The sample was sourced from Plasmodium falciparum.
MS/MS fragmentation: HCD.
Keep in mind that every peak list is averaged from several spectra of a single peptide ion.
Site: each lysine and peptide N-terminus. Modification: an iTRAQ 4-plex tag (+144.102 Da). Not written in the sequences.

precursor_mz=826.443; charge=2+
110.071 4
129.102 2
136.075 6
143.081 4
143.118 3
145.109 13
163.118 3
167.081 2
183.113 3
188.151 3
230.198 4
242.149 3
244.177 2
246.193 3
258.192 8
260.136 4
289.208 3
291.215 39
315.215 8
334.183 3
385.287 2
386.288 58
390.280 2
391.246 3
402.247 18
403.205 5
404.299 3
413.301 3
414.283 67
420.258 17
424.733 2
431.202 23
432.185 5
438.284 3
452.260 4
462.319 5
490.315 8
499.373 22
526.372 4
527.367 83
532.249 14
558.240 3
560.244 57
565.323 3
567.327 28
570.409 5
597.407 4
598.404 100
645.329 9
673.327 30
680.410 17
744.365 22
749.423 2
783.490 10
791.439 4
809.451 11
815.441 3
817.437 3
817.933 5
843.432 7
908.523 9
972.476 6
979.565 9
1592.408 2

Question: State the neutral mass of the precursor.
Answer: It is 1650.871 Da, since (m/z − 1.00728) × 2 gives that value.

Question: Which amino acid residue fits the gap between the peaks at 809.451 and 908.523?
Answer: The peaks are 99.072 apart, matching valine (V) with residue mass 99.068.

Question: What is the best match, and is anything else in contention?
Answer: DGNELAVELFEK
Confidence in the match: 99%

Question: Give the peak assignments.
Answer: 145.109 cleaved tag; 260.136 b1; 291.215 y1; 402.247 y2-H2O; 403.205 a3; 420.258 y2; 431.202 b3; 532.249 a4; 560.244 b4; 567.327 y3; 645.329 a5; 673.327 b5; 680.410 y4; 744.365 b6; 791.439 y5-H2O; 809.451 y5; 815.441 a7; 817.437 precursor-H2O^2+; 817.933 precursor-NH3^2+; 843.432 b7; 908.523 y6; 972.476 b8; 979.565 y7

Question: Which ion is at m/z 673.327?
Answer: The ion b5 gives the peak at m/z 673.327; it corresponds to the first 5 residues (DGNEL), charge 1+.

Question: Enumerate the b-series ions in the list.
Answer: b1, b3, b4, b5, b6, b7 and b8.

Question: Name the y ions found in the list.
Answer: y1, y2, y3, y4, y5, y6 and y7.